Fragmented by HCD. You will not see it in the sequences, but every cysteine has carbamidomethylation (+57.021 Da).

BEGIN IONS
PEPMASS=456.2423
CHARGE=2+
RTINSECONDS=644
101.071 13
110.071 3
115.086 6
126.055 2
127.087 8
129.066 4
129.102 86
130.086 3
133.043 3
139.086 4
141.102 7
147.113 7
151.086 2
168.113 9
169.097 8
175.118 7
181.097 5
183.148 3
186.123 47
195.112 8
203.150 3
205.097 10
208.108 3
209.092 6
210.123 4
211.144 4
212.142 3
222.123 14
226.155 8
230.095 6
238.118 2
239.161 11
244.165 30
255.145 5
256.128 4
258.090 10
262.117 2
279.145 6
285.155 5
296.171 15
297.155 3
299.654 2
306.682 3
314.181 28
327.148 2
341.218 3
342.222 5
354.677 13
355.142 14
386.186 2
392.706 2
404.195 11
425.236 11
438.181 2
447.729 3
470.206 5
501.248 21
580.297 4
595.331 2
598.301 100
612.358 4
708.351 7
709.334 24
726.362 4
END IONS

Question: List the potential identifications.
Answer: GKQPPCPK
Match confidence: 99%

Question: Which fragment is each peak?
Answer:
147.11 y1
244.17 y2
404.20 y3
501.25 y4
598.30 y5
299.65 y5++
726.36 y6
186.12 b2
314.18 b3
129.10 y1-H2O
130.09 y1-NH3
226.16 y2-H2O
386.19 y3-H2O
709.33 y6-NH3
168.11 b2-H2O
169.10 b2-NH3
296.17 b3-H2O
297.16 b3-NH3
447.73 precursor-NH3++
195.11 internal PP
230.10 internal PC-CO
258.09 internal PC
355.14 internal PPC
101.07 imm. Q
133.04 imm. C(cam)

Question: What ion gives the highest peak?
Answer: Peak at m/z 598.301, assigned y5: the last 5 residues (PPCPK), charge 1+.